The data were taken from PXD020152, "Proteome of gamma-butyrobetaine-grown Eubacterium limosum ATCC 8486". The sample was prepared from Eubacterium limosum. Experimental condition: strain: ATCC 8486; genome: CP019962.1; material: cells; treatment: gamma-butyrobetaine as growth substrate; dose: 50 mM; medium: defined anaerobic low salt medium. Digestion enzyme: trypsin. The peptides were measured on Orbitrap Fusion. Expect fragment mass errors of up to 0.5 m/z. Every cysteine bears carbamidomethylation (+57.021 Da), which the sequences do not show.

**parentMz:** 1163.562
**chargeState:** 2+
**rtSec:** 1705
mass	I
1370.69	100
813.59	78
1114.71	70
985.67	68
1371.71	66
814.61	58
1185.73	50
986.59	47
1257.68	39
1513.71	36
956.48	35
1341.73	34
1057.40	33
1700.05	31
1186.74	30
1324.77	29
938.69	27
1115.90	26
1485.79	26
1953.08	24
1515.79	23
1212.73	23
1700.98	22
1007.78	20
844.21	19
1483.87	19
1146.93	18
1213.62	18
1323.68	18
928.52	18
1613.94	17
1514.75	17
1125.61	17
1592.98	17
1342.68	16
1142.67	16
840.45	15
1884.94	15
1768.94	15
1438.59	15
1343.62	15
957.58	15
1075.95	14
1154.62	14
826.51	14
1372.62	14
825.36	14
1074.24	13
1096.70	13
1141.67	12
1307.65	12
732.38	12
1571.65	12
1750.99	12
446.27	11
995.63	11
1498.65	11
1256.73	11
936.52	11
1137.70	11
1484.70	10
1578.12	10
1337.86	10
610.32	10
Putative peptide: VNVEGQSEINAAEGDGPVNALDK [0.99]
Monoisotopic mass: 2325.1084 Da; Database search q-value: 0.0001; Neutral mass: 2325.109 Da
Identified fragments:
  446.27 y4
  813.59 y8
  928.52 y9
  985.67 y10
  1114.71 y11
  1185.73 y12
  1256.73 y13
  1370.69 y14
  1483.87 y15
  1700.05 y17
  1884.94 y19
  1007.78 y20^2
  1057.40 y21^2
  956.48 b9
  1141.67 b11
  1212.73 b12
  1341.73 b13
  1513.71 b15
  1096.70 y11-H2O
  610.32 b6-NH3
  826.51 b8-NH3
  938.69 b9-H2O
  1323.68 b13-H2O
  1324.77 b13-NH3
  1485.79 a15
  1154.62 p-H2O^2
  957.58 b9 M+1
  986.59 y10 M+1
  1115.90 y11 M+1
  1186.74 y12 M+1
  1213.62 b12 M+1
  1342.68 b13 M+1
  1371.71 y14 M+1
  1484.70 y15 M+1
  1514.75 b15 M+1
  1700.98 y17 M+1